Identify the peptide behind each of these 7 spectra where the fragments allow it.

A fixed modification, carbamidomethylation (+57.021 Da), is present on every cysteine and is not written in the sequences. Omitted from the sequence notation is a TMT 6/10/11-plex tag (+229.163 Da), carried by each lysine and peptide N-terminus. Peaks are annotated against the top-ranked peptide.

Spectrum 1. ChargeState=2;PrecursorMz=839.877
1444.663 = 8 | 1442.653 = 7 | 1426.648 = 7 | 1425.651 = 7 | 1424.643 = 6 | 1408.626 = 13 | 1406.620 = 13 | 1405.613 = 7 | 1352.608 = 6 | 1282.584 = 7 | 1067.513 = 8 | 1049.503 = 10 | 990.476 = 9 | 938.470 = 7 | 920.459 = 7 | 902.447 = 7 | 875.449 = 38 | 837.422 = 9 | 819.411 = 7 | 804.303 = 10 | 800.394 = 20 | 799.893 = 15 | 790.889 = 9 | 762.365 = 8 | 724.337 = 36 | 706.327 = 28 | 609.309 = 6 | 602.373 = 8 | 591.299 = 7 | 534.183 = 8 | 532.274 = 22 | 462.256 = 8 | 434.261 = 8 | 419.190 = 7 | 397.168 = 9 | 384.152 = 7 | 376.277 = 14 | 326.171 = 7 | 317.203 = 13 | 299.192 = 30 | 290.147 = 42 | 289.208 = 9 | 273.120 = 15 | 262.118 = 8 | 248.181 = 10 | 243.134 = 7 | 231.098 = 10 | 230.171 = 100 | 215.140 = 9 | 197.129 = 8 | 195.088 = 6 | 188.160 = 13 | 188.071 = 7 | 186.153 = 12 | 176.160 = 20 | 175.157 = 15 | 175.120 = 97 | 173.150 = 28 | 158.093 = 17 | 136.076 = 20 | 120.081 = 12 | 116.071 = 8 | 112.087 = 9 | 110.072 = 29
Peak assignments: 175.120 y1 +R | 290.147 y2 +D | 419.190 y3 +E | 532.274 y4 +L | 762.365 y6 +TE | 875.449 y7 +L | 990.476 y8 +D | 1282.584 y10 +YE | 397.168 b1 +S[Phospho] | 804.303 b4 +YED | 158.093 y1-NH3 | 273.120 y2-NH3 | 462.256 b2-H3PO4 | 591.299 b3-H3PO4 | 706.327 b4-H3PO4 | 819.411 b5-H3PO4 | 920.459 b6-H3PO4 | 1049.503 b7-H3PO4 | 790.889 parent-H3PO4++ | 112.087 Imm-R-NH3 | 136.076 Imm-Y | 230.171 whole tag
Candidates:
1. S[Phospho]YEDLTELEDR, probability 99%
Modifications: phosphorylation on S1
Molecular formula: C65[13C]4H109N15[15N]O30P
Source protein: Vacuolar fusion protein MON1 homolog A (Mon1a, Q6PDG8)
Organism: Mus musculus
Stretches of unproven order: Y2-E3, T6-E7

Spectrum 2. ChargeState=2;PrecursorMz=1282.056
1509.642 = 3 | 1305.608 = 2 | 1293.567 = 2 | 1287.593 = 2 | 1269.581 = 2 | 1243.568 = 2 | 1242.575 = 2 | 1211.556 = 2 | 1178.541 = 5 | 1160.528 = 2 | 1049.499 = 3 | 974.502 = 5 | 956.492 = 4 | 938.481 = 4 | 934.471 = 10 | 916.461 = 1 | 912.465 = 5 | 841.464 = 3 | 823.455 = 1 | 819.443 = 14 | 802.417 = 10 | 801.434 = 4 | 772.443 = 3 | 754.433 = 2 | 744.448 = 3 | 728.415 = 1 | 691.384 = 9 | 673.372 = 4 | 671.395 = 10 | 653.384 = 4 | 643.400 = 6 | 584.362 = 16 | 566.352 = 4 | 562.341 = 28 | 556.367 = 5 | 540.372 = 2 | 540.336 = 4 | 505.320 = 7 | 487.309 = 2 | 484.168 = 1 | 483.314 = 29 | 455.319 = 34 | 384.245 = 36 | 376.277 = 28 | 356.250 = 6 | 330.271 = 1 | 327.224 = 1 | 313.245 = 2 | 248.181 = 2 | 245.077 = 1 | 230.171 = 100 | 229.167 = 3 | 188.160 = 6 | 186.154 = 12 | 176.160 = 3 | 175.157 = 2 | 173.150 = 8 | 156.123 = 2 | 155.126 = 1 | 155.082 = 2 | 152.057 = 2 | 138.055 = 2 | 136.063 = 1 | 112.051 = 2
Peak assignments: 376.277 y1 +K | 505.320 y2 +E | 562.341 y3 +G | 691.384 y4 +E | 819.443 y5 +Q | 934.471 y6 +D | 1049.499 y7 +D | 1178.541 y8 +E | 1293.567 y9 +D | 1509.642 y11 +SE | 327.224 b1 +P | 384.245 b2 +G | 483.314 b3 +V | 584.362 b4 +T | 671.395 b5 +S | 772.443 b6 +T | 487.309 y2-H2O | 673.372 y4-H2O | 801.434 y5-H2O | 802.417 y5-NH3 | 916.461 y6-H2O | 1160.528 y8-H2O | 566.352 b4-H2O | 653.384 b5-H2O | 754.433 b6-H2O | 841.464 b7-H3PO4 | 956.492 b8-H3PO4 | 1287.593 b11-H3PO4 | 356.250 a2 | 455.319 a3 | 556.367 a4 | 643.400 a5 | 744.448 a6 | 245.077 int. ED | 230.171 whole tag
Candidates:
1. PGVTSTS[Phospho]DSEDEDDQEGEK, probability 50%
2. PGVTSTSDS[Phospho]EDEDDQEGEK, probability 45%
Source protein: PC4 and SFRS1-interacting protein (Psip1, Q99JF8)
Organism: Mus musculus

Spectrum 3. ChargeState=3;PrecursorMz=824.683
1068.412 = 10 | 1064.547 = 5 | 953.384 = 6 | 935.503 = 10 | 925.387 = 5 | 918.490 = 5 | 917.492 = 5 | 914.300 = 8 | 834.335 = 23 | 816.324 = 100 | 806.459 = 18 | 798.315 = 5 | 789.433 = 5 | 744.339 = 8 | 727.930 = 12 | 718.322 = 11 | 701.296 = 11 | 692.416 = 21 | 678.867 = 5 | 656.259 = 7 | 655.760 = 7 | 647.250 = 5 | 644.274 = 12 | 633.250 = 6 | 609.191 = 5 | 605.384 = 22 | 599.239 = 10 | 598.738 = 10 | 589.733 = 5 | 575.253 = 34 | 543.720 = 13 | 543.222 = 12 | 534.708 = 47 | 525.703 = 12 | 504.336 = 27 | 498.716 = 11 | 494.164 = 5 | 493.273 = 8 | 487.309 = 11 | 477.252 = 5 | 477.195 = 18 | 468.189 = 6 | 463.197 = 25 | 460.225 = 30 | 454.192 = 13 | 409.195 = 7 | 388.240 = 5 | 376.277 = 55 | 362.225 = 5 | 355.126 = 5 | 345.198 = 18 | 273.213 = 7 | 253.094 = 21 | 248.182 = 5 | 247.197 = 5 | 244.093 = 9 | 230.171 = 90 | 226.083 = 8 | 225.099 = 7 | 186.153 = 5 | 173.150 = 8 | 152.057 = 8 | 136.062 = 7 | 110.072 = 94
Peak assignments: 376.277 y1 +K | 504.336 y2 +Q | 605.384 y3 +T | 692.416 y4 +S | 806.459 y5 +N | 935.503 y6 +E | 1064.547 y7 +E | 345.198 b1 +D | 460.225 b2 +D | 575.253 b3 +D | 914.300 b6 +S[Phospho]GD | 487.309 y2-NH3 | 789.433 y5-NH3 | 917.492 y6-H2O | 644.274 b4-H3PO4 | 701.296 b5-H3PO4 | 816.324 b6-H3PO4 | 953.384 b7-H3PO4 | 477.195 b7-H3PO4++ | 1068.412 b8-H3PO4 | 534.708 b8-H3PO4++ | 598.738 b9-H3PO4++ | 655.760 b10-H3PO4++ | 225.099 int. DH-CO | 244.093 int. DQ | 253.094 int. DH | 110.072 Imm-H | 230.171 whole tag | 599.239 b9-H3PO4++ isotope | 656.259 b10-H3PO4++ isotope | 918.490 y6-H2O isotope
Candidates:
1. DDDS[Phospho]GDHDQNEENSTQK, probability 99%
Modifications: phosphorylation on S4
Molecular formula: C88[13C]8H149N26[15N]2O46P
Source protein: Eukaryotic translation initiation factor 4E type 2 (Eif4e2, Q8BMB3)
Organism: Mus musculus
Stretches of unproven order: S4-D6, H7-N10

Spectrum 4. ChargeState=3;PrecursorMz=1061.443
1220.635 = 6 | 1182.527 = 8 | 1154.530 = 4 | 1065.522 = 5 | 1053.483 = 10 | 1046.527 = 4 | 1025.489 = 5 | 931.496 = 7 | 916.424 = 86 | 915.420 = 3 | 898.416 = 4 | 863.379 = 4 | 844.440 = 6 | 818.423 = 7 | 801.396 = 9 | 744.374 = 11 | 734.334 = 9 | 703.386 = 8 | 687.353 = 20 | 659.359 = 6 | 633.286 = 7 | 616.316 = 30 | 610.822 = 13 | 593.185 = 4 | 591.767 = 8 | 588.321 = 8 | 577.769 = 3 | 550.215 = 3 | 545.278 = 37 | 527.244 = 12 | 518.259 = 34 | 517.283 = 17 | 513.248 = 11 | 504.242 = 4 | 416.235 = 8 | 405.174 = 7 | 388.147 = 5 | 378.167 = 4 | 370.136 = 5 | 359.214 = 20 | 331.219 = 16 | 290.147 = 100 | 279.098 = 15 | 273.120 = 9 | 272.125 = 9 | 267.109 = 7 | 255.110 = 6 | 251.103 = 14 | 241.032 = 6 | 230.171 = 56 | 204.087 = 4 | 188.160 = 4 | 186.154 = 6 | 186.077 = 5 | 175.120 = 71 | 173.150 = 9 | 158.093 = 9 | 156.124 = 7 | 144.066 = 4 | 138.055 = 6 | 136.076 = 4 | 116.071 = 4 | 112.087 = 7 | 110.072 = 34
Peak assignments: 175.120 y1 +R | 290.147 y2 +D | 405.174 y3 +D | 518.259 y4 +I | 633.286 y5 +D | 734.334 y6 +T | 863.379 y7 +E | 1220.635 y8 +K | 610.822 y8++ | 359.214 b1 +E | 416.235 b2 +G | 545.278 b3 +E | 616.316 b4 +A | 687.353 b5 +A | 744.374 b6 +G | 801.396 b7 +G | 916.424 b8 +D | 1053.483 b9 +H | 527.244 b9++ | 1182.527 b10 +E | 591.767 b10++ | 158.093 y1-NH3 | 273.120 y2-NH3 | 388.147 y3-NH3 | 898.416 b8-H2O | 331.219 a1 | 517.283 a3 | 588.321 a4 | 659.359 a5 | 1025.489 a9 | 1154.530 a10 | 267.109 int. HE | 272.125 int. EAA | 703.386 int. DKET | 110.072 Imm-H | 112.087 Imm-R-NH3 | 230.171 whole tag
Candidates:
1. EGEAAGGDHETES[Phospho]TS[Phospho]DKETDIDDR, probability 25%
2. EGEAAGGDHETES[Phospho]T[Phospho]SDKETDIDDR, probability 15%
3. EGEAAGGDHET[Phospho]ES[Phospho]TSDKETDIDDR, probability 15%
4. EGEAAGGDHET[Phospho]ESTS[Phospho]DKETDIDDR, probability 15%

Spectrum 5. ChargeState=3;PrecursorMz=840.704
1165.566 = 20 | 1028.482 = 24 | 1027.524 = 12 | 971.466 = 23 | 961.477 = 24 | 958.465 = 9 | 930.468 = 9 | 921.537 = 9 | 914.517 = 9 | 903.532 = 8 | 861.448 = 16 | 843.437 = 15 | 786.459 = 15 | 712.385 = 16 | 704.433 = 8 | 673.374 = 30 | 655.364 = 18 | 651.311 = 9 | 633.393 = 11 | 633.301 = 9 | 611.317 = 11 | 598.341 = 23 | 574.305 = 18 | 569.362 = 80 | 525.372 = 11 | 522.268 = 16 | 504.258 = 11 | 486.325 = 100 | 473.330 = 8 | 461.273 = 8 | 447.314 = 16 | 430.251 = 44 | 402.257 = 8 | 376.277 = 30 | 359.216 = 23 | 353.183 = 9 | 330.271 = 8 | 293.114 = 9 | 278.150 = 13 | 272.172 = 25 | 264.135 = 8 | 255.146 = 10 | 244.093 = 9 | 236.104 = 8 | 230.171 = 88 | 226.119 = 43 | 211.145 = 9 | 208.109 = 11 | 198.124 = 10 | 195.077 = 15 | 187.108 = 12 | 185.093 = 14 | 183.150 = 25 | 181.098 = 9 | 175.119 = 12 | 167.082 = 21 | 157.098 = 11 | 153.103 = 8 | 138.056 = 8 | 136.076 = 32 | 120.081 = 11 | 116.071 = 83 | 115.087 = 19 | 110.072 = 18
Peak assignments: 175.119 y1 +R | 272.172 y2 +P | 522.268 y4 +YS | 651.311 y5 +E | 861.448 y7 +PL | 359.216 b1 +E | 430.251 b2 +A | 598.341 b4 +PA | 655.364 b5 +G | 712.385 b6 +G | 971.466 b9 +SGD | 1028.482 b10 +G | 255.146 y2-NH3 | 504.258 y4-H2O | 633.301 y5-H2O | 843.437 y7-H2O | 930.468 y8-H3PO4 | 1027.524 y9-H3PO4 | 402.257 a2 | 226.119 int. PAG | 136.076 Imm-Y | 230.171 whole tag
Candidates:
1. EAPAGGSGDGLSS[Phospho]PS[Phospho]PLEYSPR, probability 60%
2. EAPAGGSGDGLS[Phospho]S[Phospho]PSPLEYSPR, probability 20%
3. EAPAGGSGDGLS[Phospho]SPS[Phospho]PLEYSPR, probability 15%
Source protein: Rootletin (Crocc, Q8CJ40)
Organism: Mus musculus

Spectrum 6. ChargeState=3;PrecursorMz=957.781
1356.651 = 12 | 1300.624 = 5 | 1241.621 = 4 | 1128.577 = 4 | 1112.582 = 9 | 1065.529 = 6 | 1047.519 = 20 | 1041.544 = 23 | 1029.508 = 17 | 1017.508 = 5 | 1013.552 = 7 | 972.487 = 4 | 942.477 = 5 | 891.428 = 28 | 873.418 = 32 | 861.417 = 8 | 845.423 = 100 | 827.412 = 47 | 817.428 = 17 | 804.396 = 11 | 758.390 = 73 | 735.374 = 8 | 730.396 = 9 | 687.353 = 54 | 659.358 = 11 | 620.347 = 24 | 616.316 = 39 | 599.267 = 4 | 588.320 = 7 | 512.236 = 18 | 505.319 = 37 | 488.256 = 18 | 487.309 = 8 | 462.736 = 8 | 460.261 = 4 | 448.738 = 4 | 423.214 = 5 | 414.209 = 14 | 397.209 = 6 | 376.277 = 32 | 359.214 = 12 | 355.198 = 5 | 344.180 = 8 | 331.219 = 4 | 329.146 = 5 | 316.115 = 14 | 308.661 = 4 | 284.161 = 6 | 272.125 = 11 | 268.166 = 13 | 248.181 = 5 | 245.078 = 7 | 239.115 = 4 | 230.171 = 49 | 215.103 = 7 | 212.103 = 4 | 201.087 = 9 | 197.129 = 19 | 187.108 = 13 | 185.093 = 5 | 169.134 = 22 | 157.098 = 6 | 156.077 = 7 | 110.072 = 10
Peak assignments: 376.277 y1 +K | 505.319 y2 +E | 620.347 y3 +D | 735.374 y4 +D | 359.214 b1 +E | 488.256 b2 +E | 616.316 b3 +Q | 687.353 b4 +A | 758.390 b5 +A | 845.423 b6 +S | 942.477 b7 +P | 1041.544 b8 +V | 1112.582 b9 +A | 1241.621 b10 +E | 1356.651 b11 +D | 487.309 y2-H2O | 804.396 y5-H3PO4 | 891.428 y6-H3PO4 | 1047.519 y8-H3PO4 | 827.412 b6-H2O | 331.219 a1 | 460.261 a2 | 588.320 a3 | 659.358 a4 | 730.396 a5 | 817.428 a6 | 1013.552 a8 | 157.098 int. VG | 169.134 int. PV-CO | 185.093 int. SP | 187.108 int. VS | 197.129 int. PV | 201.087 int. AE | 215.103 int. DV | 245.078 int. ED | 268.166 int. PVA | 272.125 int. DVG | 284.161 int. SPV | 316.115 int. AED | 329.146 int. EQA | 355.198 int. ASPV | 397.209 int. PVAE | 512.236 int. PVAED | 230.171 whole tag
Candidates:
1. EEQAASPVAEDVGDVGVSS[Phospho]DDEK, probability 80%
2. EEQAASPVAEDVGDVGVS[Phospho]SDDEK, probability 15%
Source protein: Phosphatidate phosphatase LPIN2 (Lpin2, Q99PI5)
Organism: Mus musculus

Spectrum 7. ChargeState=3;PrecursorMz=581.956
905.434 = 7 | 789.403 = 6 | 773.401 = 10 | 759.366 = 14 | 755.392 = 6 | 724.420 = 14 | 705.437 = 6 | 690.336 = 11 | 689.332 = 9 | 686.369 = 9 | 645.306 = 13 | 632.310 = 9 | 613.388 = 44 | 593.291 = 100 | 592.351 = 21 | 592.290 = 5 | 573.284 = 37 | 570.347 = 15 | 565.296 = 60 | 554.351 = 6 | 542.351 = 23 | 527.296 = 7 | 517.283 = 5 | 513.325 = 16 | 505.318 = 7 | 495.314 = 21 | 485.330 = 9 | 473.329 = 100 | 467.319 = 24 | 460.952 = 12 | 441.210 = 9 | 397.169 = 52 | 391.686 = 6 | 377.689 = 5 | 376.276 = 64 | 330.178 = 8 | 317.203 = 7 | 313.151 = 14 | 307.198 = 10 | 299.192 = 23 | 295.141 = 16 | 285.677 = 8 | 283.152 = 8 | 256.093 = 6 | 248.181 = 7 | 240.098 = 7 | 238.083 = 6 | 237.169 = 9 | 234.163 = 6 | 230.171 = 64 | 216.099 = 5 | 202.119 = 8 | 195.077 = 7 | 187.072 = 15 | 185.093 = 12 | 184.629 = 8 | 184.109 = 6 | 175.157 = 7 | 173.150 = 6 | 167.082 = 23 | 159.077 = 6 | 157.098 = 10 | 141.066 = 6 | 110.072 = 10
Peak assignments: 376.276 y1 +K | 473.329 y2 +P | 237.169 y2++ | 397.169 b1 +S[Phospho] | 593.291 b3 +PV | 905.434 b6 +PSQ | 542.351 y3-H3PO4 | 613.388 y4-H3PO4 | 307.198 y4-H3PO4++ | 527.296 y8-H3PO4++ | 495.314 b3-H3PO4 | 759.366 b5-H2O | 565.296 a3 | 157.098 int. PS-CO | 167.082 int. PS-H2O | 185.093 int. PS | 216.099 int. SQ | 295.141 int. PSQ-H2O | 313.151 int. PSQ | 441.210 int. PSQQ | 230.171 whole tag
Candidates:
1. S[Phospho]PVPSQQAS[Phospho]PK, probability 99%
Modifications: phosphorylation on S1 and phosphorylation on S9
Molecular formula: C64[13C]8H122N16[15N]2O27P2
Source protein: Protein piccolo (Pclo, Q9QYX7)
Organism: Mus musculus
Stretches of unproven order: P2-V3, P4-Q6, Q7-S9

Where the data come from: Taxonomy: Mus musculus. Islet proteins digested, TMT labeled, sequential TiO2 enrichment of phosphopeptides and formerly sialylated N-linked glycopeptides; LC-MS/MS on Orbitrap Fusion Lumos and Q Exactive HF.